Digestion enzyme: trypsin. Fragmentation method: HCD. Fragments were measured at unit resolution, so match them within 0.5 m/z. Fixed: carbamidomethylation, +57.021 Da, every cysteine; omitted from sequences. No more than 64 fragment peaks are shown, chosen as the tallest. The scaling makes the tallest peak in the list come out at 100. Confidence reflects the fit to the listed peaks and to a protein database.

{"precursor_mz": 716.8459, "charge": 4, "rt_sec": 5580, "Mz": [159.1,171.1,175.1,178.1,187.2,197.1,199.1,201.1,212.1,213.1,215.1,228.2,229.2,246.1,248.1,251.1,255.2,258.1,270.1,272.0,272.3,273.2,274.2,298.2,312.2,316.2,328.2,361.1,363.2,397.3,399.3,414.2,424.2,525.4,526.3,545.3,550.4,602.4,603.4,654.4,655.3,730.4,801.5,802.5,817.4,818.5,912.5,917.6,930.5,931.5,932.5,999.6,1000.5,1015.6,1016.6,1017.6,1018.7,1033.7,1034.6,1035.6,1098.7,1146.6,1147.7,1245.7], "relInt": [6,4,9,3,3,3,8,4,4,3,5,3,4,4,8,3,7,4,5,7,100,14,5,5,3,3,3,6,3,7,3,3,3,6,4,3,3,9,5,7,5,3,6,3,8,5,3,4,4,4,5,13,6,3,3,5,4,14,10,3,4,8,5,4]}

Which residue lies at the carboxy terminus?
Arginine, i.e. R.

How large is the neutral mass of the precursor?
2863.354 Da, which is the difference m/z − 1.00728 multiplied by 4.

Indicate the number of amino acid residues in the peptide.
Length: 25 residues.

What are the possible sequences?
{"TPVVQEFESVELSCIITDSQTNDPR": "secure, 99%"}

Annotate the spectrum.
y_1 = 175.1, b_2 = 199.1, y_2-NH3 = 255.2, y_2 = 272.3, b_3 = 298.2, b_4 = 397.3, b_5 = 525.4, y_5 = 602.4, b_6 = 654.4, y_6 = 730.4, b_7 = 801.5, b_7 13C = 802.5, y_7 = 817.4, y_7 13C = 818.5, b_8-H2O = 912.5, b_8 = 930.5, y_8 = 932.5, b_9-H2O = 999.6, b_9 = 1017.6, b_9 13C = 1018.7, y_9 = 1033.7, y_9 13C = 1034.6, b_10-H2O = 1098.7, y_10 = 1146.6, y_10 13C = 1147.7, b_11 = 1245.7

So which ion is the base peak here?
The peak at m/z 272.3 is the ion y_2, which here means the last 2 residues (PR), charge 1+.